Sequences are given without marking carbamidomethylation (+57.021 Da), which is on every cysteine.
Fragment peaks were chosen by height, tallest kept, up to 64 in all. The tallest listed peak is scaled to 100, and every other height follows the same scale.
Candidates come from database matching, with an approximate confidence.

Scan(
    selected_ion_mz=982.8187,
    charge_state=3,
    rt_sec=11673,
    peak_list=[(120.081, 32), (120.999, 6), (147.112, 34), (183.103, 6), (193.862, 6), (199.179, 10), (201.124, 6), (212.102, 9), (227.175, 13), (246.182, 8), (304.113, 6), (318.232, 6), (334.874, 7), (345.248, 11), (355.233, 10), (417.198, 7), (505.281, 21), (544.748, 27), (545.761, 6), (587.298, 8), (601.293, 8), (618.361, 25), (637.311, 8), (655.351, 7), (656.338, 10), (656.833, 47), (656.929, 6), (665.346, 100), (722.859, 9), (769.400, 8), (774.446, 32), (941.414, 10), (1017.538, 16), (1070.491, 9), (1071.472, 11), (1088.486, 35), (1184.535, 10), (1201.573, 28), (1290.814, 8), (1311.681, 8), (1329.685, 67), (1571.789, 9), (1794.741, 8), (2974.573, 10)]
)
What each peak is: 120.081: imm F | 147.112: y1 | 199.179: a2 | 201.124: int(IS) | 212.102: int(PN) | 227.175: b2 | 246.182: y2 | 304.113: int(STD) | 345.248: y3 | 355.233: b3 | 417.198: int(ISTD) | 505.281: y4 | 618.361: y5 | 655.351: b6 | 656.338: y12-H2O^2 | 656.833: y12-NH3^2 | 665.346: y12^2 | 722.859: y13^2 | 774.446: y7 | 941.414: b9 | 1017.538: y9 | 1070.491: b10-H2O | 1071.472: b10-NH3 | 1088.486: b10 | 1184.535: b11-NH3 | 1201.573: b11 | 1311.681: y12-H2O | 1329.685: y12
Peptide matches:
1) ILQGNEN[Deamidated]GNFIISTDPNTNEGVLCVVK: 0.90
2) ILQGNENGN[Deamidated]FIISTDPNTNEGVLCVVK: 0.05
Same sequence; the site is what is uncertain.
Calculated mass: 2945.4441 Da
Source protein: Desmocollin-1 (DSC1, Q08554)
Neutral mass: 2945.434 Da

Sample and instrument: The origin of the sample is Homo sapiens. Sample conditions: material: colorectal tissue, microdissected cells (FFPE); clinical group: normal mucosa. The sample was digested using trypsin. Fragmentation was done with HCD.